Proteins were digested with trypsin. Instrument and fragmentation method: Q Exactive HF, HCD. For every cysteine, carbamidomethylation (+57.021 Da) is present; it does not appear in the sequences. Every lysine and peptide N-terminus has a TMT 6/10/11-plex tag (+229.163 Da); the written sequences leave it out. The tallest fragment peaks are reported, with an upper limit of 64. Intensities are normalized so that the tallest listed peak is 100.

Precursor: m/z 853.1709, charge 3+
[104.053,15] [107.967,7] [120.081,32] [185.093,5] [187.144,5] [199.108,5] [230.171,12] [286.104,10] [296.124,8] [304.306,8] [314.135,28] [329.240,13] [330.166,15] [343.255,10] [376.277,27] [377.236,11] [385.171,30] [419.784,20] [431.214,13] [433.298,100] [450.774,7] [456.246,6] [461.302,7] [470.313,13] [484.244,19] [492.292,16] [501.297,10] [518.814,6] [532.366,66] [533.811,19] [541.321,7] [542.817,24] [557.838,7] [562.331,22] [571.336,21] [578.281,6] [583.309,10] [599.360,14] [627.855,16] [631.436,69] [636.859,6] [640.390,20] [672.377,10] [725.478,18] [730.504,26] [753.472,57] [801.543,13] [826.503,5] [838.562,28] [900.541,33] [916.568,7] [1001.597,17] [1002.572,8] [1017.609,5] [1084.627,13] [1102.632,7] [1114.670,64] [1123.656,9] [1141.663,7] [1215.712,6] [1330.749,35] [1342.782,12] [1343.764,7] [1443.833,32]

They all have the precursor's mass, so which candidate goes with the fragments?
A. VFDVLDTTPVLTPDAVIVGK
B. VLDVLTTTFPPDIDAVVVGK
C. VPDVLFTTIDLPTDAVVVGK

Answer: C, VPDVLFTTIDLPTDAVVVGK. A count of matched b and y ions gives 4 for A, 8 for B and 21 for C.

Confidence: firm
Assigned peaks:
ion	m/z
immonium F	120.081
int. PT	199.108
cleaved tag	230.171
int. PTD-H2O	296.124
int. PTD	314.135
b1	329.240
int. TID	330.166
y1	376.277
int. PTDA	385.171
int. TTID	431.214
y2	433.298
int. PTDAV	484.244
y3	532.366
b3	541.321
y9++	557.838
int. PTDAVV	583.309
y4	631.436
b4	640.390
a5	725.478
y5	730.504
b5	753.472
y6	801.543
b6	900.541
y7	916.568
b7	1001.597
y8	1017.609
b8-H2O	1084.627
b8	1102.632
y9	1114.670
b9	1215.712
b10	1330.749
y11	1342.782
b11	1443.833